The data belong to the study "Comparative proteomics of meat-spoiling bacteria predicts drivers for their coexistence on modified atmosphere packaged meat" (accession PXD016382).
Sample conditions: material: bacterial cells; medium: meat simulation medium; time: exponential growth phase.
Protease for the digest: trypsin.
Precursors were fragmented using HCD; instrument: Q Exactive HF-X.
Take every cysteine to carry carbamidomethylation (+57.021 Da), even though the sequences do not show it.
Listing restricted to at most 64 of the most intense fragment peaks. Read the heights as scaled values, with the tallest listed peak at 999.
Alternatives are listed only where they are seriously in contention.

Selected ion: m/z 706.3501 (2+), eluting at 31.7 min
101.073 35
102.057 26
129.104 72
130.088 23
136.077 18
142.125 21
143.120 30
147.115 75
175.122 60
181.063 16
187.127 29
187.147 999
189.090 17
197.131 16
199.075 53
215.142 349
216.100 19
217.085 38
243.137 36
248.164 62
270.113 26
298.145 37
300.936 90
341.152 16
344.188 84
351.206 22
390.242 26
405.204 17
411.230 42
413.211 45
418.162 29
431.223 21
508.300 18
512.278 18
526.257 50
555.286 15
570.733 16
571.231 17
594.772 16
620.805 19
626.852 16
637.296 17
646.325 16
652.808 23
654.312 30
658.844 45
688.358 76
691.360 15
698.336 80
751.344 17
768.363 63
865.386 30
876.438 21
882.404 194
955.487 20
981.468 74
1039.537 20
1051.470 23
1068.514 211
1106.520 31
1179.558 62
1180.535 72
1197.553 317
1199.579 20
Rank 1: TIESVNNQDYTK
Certainty: 99%
Chemical formula: C59H94N16O24
Calculated monoisotopic mass: 1410.6627 Da
Precursor mass error: +16.3 ppm
Matched intensity: 78%
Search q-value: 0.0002
From protein: GNAT family N-acetyltransferase (RAK27_17010, A0AAW9KB32)
Organism: Carnobacterium maltaromaticum
Neutral mass: 1410.686 Da
Explained peaks: 147.12: y1, 248.16: y2, 411.23: y3, 526.26: y4, 654.31: y5, 768.36: y6, 882.40: y7, 981.47: y8, 1068.51: y9, 1197.55: y10, 215.14: b2, 344.19: b3, 431.22: b4, 129.10: y1-H2O, 130.09: y1-NH3, 637.30: y5-NH3, 751.34: y6-NH3, 865.39: y7-NH3, 1051.47: y9-NH3, 1179.56: y10-H2O, 1180.54: y10-NH3, 197.13: b2-H2O, 413.21: b4-H2O, 512.28: b5-H2O, 187.15: a2, 189.09: int ES-CO, 199.08: int ES-H2O, 217.09: int ES, 243.14: int IE, 101.07: immonium Q, 102.06: immonium E, 136.08: immonium Y